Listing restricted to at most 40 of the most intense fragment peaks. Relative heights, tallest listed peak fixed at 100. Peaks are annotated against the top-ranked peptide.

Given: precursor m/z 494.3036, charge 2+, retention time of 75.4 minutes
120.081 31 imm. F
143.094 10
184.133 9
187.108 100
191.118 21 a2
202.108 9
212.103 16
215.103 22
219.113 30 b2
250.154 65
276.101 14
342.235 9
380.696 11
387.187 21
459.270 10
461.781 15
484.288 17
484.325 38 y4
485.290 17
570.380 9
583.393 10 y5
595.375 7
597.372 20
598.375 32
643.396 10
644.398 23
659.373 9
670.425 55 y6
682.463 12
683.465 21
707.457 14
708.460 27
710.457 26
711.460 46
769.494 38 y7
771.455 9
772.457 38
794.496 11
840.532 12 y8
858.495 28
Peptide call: FAVSVPLRV
P(correct): 0.99
Also possible: n/a
Mods: none
Calculated mass: 986.5913 Da
Intensity explained: 26%
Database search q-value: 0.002
Taxon: Homo sapiens
Residues the ladder does not order: P6-V9

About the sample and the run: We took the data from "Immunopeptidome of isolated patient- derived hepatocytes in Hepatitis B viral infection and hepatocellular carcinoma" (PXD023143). Taxonomy: Homo sapiens. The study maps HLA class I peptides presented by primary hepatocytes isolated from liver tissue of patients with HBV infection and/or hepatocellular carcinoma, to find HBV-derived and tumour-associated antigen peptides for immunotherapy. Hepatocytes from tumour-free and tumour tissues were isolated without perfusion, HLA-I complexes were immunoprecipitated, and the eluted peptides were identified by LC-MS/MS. Experimental condition: extract: HLA-I bound peptides (immunoprecipitation). No protease step here; the peptides were measured undigested. Mass spectrometer: Orbitrap Fusion Lumos. Fragmentation method: HCD.